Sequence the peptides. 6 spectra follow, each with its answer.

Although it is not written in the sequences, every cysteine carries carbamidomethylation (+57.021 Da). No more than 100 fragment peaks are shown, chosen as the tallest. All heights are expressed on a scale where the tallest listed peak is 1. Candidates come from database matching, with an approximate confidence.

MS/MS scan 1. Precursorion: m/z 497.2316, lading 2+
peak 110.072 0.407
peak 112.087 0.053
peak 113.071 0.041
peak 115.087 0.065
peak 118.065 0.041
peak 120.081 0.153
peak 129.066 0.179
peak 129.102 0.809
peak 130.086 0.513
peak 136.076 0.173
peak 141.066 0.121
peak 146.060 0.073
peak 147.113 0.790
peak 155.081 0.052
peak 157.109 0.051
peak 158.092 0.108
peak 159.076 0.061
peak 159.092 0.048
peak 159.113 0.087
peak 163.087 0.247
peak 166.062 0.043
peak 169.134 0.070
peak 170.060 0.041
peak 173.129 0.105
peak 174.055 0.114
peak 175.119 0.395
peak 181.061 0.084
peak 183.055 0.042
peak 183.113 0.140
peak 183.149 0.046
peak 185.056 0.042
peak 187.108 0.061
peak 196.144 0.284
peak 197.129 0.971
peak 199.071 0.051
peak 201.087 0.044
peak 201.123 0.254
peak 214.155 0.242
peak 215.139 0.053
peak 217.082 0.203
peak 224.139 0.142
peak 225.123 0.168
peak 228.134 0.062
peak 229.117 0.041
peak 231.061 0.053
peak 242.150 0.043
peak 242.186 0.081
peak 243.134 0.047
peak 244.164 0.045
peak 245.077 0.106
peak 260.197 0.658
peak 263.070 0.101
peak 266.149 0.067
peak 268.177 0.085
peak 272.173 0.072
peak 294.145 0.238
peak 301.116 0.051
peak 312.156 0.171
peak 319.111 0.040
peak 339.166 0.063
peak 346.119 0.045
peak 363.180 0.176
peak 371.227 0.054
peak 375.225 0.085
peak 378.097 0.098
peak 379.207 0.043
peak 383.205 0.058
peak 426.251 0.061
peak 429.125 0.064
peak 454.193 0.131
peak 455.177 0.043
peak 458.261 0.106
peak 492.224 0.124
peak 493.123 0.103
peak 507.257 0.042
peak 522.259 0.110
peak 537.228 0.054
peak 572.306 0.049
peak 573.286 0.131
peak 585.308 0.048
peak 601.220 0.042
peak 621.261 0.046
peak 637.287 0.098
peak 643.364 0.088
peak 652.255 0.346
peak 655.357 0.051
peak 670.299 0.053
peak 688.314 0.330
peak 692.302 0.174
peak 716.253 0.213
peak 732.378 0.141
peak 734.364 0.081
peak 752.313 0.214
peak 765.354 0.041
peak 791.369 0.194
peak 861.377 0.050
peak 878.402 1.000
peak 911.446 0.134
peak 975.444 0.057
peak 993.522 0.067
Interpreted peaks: 147.113: y1 | 260.197: y2 | 375.225: y3 | 522.259: y4 | 637.287: y5 | 752.313: y6 | 242.150: b2 | 129.102: y1-H2O | 130.086: y1-NH3 | 242.186: y2-H2O | 458.261: y4-CH4SO | 573.286: y5-CH4SO | 688.314: y6-CH4SO | 224.139: b2-H2O | 225.123: b2-NH3 | 339.166: b3-H2O | 454.193: b4-H2O | 455.177: b4-NH3 | 716.253: b6-H2O | 214.155: a2 | 378.097: int. DDM[Oxidation] | 493.123: int. DDM[Oxidation]D
Proposed peptides:
* QLDDM[Oxidation]DLK	99%
Calculated monoisotopic mass: 992.4485 Da
Precursor mass error: +0.2 ppm
Backbone bonds with an ion: 6 of 7

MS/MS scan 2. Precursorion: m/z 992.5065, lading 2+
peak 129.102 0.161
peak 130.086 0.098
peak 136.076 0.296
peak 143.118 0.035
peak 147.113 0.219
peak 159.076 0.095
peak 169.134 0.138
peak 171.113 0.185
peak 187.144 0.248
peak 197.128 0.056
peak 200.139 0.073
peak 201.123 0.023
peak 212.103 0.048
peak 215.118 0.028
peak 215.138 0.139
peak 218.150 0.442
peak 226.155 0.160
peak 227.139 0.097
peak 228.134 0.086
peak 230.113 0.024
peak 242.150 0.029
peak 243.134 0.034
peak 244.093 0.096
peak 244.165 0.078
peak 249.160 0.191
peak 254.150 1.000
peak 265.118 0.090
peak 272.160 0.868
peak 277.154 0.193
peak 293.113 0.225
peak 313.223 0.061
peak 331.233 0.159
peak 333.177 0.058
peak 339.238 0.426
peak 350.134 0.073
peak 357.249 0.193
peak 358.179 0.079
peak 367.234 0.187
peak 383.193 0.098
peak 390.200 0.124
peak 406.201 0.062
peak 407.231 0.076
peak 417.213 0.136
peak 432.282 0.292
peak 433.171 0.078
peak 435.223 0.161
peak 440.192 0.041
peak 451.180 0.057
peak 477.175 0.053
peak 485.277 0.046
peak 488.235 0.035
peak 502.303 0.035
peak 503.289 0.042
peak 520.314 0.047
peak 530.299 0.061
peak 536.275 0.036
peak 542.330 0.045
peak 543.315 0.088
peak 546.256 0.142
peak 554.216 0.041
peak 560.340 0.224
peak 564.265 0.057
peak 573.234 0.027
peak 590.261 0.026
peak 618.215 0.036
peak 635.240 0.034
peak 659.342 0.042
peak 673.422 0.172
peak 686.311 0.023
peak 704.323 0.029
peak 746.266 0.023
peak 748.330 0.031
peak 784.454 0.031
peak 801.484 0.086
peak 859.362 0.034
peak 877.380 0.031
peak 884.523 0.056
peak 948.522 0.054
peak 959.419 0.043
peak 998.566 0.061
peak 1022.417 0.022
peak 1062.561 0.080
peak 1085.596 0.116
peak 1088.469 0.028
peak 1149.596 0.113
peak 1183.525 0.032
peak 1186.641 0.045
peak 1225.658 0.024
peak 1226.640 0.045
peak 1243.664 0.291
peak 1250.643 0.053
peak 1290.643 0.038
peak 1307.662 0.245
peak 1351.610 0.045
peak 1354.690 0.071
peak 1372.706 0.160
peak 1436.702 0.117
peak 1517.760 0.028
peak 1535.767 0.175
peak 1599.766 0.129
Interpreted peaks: 147.113: y1 | 218.150: y2 | 331.233: y3 | 432.282: y4 | 560.340: y5 | 673.422: y6 | 801.484: y7 | 948.522: y8 | 1062.561: y9 | 1149.596: y10 | 1250.643: y11 | 1307.662: y12 | 1436.702: y13 | 1599.766: y14 | 171.113: b2 | 272.160: b3 | 1183.525: b11 | 129.102: y1-H2O | 130.086: y1-NH3 | 200.139: y2-H2O | 201.123: y2-NH3 | 313.223: y3-H2O | 542.330: y5-H2O | 543.315: y5-NH3 | 784.454: y7-NH3 | 884.523: y8-CH4SO | 998.566: y9-CH4SO | 1085.596: y10-CH4SO | 1186.641: y11-CH4SO | 1243.664: y12-CH4SO | 1290.643: y12-NH3 | 1372.706: y13-CH4SO | 1535.767: y14-CH4SO | 254.150: b3-H2O | 367.234: b4-H2O | 530.299: b5-H2O | 659.342: b6-H2O | 143.118: a2 | 244.165: a3 | 159.076: int. GT | 187.144: int. TI-CO | 197.128: int. TI-H2O | 212.103: int. QT-H2O | 215.138: int. TI | 230.113: int. QT | 242.150: int. QL | 249.160: int. IY-CO | 265.118: int. YE-CO | 277.154: int. IY | 293.113: int. YE | 350.134: int. YEG | 435.223: int. GTIY | 451.180: int. YEGT | 477.175: int. SNM[Oxidation]Q | 136.076: imm. Y
Proposed peptides:
* IGTIYEGTSNM[Oxidation]QLQTIAK	99%
Calculated monoisotopic mass: 1982.9983 Da
Precursor mass error: +0.1 ppm
Backbone bonds with an ion: 16 of 17

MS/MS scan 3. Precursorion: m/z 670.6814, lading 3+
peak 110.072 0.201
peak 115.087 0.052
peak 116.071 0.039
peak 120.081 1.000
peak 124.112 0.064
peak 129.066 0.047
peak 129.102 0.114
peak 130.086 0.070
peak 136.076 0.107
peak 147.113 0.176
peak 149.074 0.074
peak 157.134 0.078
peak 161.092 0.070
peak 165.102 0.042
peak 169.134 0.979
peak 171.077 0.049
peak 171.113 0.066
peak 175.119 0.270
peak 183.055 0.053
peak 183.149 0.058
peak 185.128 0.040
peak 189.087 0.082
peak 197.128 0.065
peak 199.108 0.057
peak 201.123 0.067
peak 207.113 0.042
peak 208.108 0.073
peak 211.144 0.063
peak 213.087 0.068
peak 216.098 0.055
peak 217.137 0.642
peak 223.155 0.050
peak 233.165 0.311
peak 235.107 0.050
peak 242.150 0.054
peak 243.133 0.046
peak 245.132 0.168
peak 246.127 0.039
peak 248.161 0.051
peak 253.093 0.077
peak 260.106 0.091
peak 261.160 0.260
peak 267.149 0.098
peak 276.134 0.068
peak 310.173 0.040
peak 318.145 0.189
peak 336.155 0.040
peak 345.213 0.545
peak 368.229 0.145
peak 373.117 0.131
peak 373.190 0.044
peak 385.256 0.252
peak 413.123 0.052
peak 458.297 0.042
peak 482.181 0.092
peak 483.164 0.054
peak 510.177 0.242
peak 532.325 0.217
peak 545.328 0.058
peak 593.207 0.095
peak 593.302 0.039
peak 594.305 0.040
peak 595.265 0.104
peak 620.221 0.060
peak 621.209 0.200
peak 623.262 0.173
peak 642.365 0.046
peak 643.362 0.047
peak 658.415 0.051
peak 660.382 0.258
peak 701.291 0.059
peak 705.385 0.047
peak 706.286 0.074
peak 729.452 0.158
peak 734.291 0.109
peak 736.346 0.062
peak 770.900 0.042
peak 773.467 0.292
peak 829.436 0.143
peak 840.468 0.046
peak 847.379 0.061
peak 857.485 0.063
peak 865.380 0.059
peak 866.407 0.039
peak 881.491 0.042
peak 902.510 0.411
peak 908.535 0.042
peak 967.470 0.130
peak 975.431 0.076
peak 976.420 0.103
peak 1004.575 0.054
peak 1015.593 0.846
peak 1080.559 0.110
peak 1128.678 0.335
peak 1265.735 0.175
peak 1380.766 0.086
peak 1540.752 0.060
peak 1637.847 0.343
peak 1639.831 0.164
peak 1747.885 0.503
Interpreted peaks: 175.119: y1 | 385.256: y3 | 532.325: y4 | 660.382: y5 | 773.467: y6 | 902.510: y7 | 1015.593: y8 | 1128.678: y9 | 1265.735: y10 | 1380.766: y11 | 770.900: y12^2+ | 1637.847: y13 | 245.132: b2 | 373.190: b3 | 368.229: y3-NH3 | 643.362: y5-NH3 | 1747.885: y14-H2O | 217.137: a2 | 183.149: int. PL-CO | 211.144: int. PL | 242.150: int. IQ | 243.133: int. IE | 253.093: int. DH | 260.106: int. MQ | 276.134: int. QF | 373.117: int. PCD | 413.123: int. CDH | 510.177: int. PCDH | 623.262: int. PCDHI | 736.346: int. PCDHII | 110.072: imm. H | 120.081: imm. F
Proposed peptides:
* LMQPCDHIIEIQFPLR	99%
Calculated monoisotopic mass: 2009.0227 Da
Precursor mass error: -0.2 ppm
Backbone bonds with an ion: 13 of 15

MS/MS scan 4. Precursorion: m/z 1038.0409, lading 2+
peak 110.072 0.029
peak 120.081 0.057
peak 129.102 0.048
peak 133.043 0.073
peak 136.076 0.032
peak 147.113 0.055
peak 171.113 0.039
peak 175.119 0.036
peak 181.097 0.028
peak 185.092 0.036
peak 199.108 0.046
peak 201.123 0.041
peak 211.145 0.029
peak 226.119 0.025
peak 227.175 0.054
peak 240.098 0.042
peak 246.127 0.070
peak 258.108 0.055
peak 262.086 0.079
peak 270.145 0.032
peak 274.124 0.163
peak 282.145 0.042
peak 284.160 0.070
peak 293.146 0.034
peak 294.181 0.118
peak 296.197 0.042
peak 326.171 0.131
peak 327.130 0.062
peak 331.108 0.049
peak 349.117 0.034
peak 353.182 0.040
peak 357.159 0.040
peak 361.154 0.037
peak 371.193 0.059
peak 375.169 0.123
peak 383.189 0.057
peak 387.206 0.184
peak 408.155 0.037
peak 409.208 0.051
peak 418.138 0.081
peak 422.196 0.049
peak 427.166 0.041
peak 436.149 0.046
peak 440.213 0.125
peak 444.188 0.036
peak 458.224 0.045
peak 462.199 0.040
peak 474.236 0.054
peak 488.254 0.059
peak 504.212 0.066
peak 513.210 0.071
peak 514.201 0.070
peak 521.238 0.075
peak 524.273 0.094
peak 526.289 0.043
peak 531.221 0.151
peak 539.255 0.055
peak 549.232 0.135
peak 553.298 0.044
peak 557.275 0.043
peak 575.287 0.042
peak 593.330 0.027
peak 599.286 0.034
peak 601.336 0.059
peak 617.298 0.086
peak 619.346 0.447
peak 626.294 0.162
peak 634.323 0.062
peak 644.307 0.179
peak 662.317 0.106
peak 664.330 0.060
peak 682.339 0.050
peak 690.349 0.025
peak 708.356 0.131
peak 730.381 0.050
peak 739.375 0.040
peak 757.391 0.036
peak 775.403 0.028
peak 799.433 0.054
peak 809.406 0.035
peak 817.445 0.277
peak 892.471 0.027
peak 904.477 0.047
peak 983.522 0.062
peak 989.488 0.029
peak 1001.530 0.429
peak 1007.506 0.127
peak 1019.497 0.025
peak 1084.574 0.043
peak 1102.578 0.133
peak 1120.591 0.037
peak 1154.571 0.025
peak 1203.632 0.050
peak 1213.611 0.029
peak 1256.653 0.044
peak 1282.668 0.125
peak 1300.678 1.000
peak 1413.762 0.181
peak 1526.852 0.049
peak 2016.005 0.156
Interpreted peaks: 147.113: y1 | 294.181: y2 | 409.208: y3 | 619.346: y5 | 817.445: y7 | 904.477: y8 | 1001.530: y9 | 1102.578: y10 | 1203.632: y11 | 1300.678: y12 | 1413.762: y13 | 1526.852: y14 | 436.149: b4 | 549.232: b5 | 662.317: b6 | 775.403: b7 | 129.102: y1-H2O | 601.336: y5-H2O | 799.433: y7-H2O | 983.522: y9-H2O | 1084.574: y10-H2O | 1282.668: y12-H2O | 258.108: b3-H2O | 418.138: b4-H2O | 531.221: b5-H2O | 644.307: b6-H2O | 757.391: b7-H2O | 408.155: a4 | 521.238: a5 | 634.323: a6 | 171.113: int. PT-CO | 181.097: int. PT-H2O | 185.092: int. PS | 199.108: int. PT | 211.145: int. LP | 227.175: int. LL | 246.127: int. CL-CO | 262.086: int. TC | 274.124: int. CL | 282.145: int. PSP | 326.171: int. PLD | 331.108: int. STC-H2O | 349.117: int. STC | 357.159: int. TCL-H2O | 375.169: int. TCL | 387.206: int. CLL | 462.199: int. STCL | 488.254: int. TCLL | 524.273: int. PTPLD | 593.330: int. PSPTPL | 120.081: imm. F | 133.043: imm. C(cam)
Proposed peptides:
* SSTCLLLPTTPSPTPLDFK	99%
Calculated monoisotopic mass: 2074.0656 Da
Precursor mass error: +0.8 ppm
Backbone bonds with an ion: 13 of 18

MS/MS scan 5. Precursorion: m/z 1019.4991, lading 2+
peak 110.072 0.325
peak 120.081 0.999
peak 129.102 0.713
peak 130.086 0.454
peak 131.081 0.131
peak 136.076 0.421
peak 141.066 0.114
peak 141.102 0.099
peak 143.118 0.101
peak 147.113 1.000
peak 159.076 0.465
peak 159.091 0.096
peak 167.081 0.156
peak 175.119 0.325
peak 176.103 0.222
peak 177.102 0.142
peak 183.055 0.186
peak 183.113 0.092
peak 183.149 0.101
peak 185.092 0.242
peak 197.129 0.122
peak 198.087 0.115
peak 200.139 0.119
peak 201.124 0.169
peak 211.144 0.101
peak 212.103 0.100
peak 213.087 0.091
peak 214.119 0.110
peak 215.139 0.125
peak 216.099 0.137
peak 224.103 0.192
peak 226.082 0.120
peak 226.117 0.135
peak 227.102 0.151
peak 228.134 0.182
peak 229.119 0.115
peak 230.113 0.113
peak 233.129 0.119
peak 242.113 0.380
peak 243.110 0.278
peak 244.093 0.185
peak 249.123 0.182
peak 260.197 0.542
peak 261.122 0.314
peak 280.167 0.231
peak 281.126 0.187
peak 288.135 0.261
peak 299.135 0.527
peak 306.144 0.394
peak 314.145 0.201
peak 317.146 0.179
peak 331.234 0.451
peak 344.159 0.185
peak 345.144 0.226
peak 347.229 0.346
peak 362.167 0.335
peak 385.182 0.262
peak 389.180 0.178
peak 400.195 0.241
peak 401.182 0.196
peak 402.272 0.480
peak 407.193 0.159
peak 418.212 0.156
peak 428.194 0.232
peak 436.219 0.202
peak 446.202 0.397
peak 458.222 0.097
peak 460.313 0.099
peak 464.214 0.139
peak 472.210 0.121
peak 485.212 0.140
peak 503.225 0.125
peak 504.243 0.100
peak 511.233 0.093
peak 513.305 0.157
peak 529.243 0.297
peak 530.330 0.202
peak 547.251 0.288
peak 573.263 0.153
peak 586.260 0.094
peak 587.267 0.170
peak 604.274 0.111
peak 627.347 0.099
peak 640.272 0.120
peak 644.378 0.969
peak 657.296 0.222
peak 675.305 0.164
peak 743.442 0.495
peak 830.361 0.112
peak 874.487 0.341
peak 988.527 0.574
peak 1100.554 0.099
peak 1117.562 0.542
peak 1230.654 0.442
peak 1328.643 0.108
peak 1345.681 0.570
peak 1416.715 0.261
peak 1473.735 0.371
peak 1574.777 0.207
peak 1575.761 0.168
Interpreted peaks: 147.113: y1 | 260.197: y2 | 331.234: y3 | 402.272: y4 | 530.330: y5 | 644.378: y6 | 743.442: y7 | 874.487: y8 | 988.527: y9 | 1117.562: y10 | 1230.654: y11 | 1345.681: y12 | 1416.715: y13 | 1473.735: y14 | 1574.777: y15 | 159.076: b2 | 317.146: b4 | 464.214: b5 | 129.102: y1-H2O | 130.086: y1-NH3 | 513.305: y5-NH3 | 627.347: y6-NH3 | 1328.643: y12-NH3 | 141.066: b2-H2O | 242.113: b3-H2O | 299.135: b4-H2O | 446.202: b5-H2O | 547.251: b6-H2O | 604.274: b7-H2O | 675.305: b8-H2O | 131.081: a2 | 436.219: a5 | 201.124: int. DL-CO | 212.103: int. TGA-H2O | 214.119: int. VN | 216.099: int. EN-CO | 226.082: int. EN-H2O | 229.119: int. DL | 230.113: int. TGA | 243.110: int. NQ | 244.093: int. EN | 249.123: int. FT | 288.135: int. TGF-H2O | 306.144: int. TGF | 314.145: int. NQA | 385.182: int. NQAA | 407.193: int. TTGF | 120.081: imm. F
Proposed peptides:
* GTTGFTGADLENMVNQAALK	99%
Calculated monoisotopic mass: 2036.9837 Da
Precursor mass error: -0.0 ppm
Backbone bonds with an ion: 17 of 19

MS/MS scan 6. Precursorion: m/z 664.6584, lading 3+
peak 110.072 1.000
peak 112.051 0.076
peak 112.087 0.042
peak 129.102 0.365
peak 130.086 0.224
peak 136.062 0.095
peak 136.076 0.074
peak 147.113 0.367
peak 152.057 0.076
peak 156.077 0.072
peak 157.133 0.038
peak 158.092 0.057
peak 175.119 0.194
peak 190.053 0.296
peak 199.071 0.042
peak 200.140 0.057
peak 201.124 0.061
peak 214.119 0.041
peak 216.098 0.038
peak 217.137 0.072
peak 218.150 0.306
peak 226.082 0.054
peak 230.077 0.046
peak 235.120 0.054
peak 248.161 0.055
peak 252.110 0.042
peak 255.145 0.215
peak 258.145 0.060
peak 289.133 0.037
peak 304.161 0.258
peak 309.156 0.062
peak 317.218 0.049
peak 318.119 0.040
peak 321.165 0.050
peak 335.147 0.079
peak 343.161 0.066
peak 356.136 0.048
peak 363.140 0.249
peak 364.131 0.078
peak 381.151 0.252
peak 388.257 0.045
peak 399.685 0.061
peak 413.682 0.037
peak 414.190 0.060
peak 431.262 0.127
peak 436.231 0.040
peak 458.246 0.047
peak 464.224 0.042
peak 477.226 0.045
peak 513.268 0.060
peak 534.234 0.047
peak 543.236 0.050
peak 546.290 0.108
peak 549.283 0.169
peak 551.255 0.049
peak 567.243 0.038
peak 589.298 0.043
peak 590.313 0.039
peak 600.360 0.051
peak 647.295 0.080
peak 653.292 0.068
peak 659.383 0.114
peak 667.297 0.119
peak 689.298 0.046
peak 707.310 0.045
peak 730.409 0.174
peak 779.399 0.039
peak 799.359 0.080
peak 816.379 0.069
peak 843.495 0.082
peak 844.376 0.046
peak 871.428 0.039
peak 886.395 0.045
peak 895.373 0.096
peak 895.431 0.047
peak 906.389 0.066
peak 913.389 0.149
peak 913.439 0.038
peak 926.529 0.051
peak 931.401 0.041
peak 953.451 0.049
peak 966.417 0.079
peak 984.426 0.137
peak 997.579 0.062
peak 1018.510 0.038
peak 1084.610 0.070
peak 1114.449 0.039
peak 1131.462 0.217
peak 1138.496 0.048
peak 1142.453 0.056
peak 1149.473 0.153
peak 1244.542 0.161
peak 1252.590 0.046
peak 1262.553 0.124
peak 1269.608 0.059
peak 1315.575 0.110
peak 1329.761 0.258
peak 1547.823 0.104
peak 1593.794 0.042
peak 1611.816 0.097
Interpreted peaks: 147.113: y1 | 218.150: y2 | 317.218: y3 | 431.262: y4 | 546.290: y5 | 730.409: y7 | 843.495: y8 | 1611.816: y15 | 381.151: b3 | 707.310: b6 | 844.376: b7 | 931.401: b8 | 1149.473: b10 | 1262.553: b11 | 667.297: b12^2+ | 129.102: y1-H2O | 130.086: y1-NH3 | 200.140: y2-H2O | 201.124: y2-NH3 | 926.529: y9-CH4SO | 1547.823: y15-CH4SO | 1593.794: y15-H2O | 226.082: b2-H2O | 363.140: b3-H2O | 689.298: b6-H2O | 413.682: b7-H2O^2+ | 913.389: b8-H2O | 984.426: b9-H2O | 1131.462: b10-H2O | 1244.542: b11-H2O | 1315.575: b12-H2O | 216.098: a2 | 816.379: a7 | 214.119: int. NV | 230.077: int. DN | 235.120: int. HP | 252.110: int. NH | 343.161: int. IDN | 464.224: int. HPTQ | 551.255: int. PTQHS | 110.072: imm. H
Proposed peptides:
* ENHPTQHSAM[Oxidation]LAIDNVAK	99%
Calculated monoisotopic mass: 1990.9531 Da
Precursor mass error: +0.1 ppm
Backbone bonds with an ion: 12 of 17

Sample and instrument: The study's record names Spodoptera frugiperda and Trichoplusia ni. Protease for the digest: trypsin. Fragment m/z values are singly charged equivalents where a charge could be assigned, and as recorded otherwise.